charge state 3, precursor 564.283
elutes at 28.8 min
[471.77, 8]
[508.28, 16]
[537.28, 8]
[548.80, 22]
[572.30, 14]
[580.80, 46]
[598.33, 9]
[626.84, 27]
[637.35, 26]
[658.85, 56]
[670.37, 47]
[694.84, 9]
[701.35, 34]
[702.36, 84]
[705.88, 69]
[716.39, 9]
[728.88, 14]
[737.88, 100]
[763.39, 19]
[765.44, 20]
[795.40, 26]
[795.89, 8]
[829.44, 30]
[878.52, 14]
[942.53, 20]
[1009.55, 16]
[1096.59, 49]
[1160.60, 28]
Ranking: {"TDASGVSMLKEHLM(+15.99)R": "99%"}
Calculated monoisotopic mass: 1689.8178 Da
Bonds covered: 9 of 14
Source protein: Nucleic acid-binding, OB-fold-like protein (F24G16.250, Q9M1X8)
Observed mass: 1689.827 Da
Residues whose order the peaks leave open: G5-V6, S7-M8, H12-R15
Ions assigned:
- y4, 572.30
- y5, 701.35
- y6, 829.44
- y7, 942.53
- y7^2, 471.77
- y9, 1160.60
- y9^2, 580.80
- y11^2, 658.85
- y12^2, 702.36
- y13^2, 737.88
- y14^2, 795.40
- y5-CH4SO, 637.35
- y6-CH4SO, 765.44
- y7-CH4SO, 878.52
- y9-CH4SO^2, 548.80
- y12-CH4SO^2, 670.37
- y13-CH4SO^2, 705.88
- y13-H2O^2, 728.88

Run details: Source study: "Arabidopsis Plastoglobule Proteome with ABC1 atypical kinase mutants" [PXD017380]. Sample: Arabidopsis thaliana. The sample: strain: Col-0; time: 2.5 weeks growth; medium: soil, 16 hour photoperiod. Proteolysis was carried out with trypsin. The spectra were recorded on Q Exactive.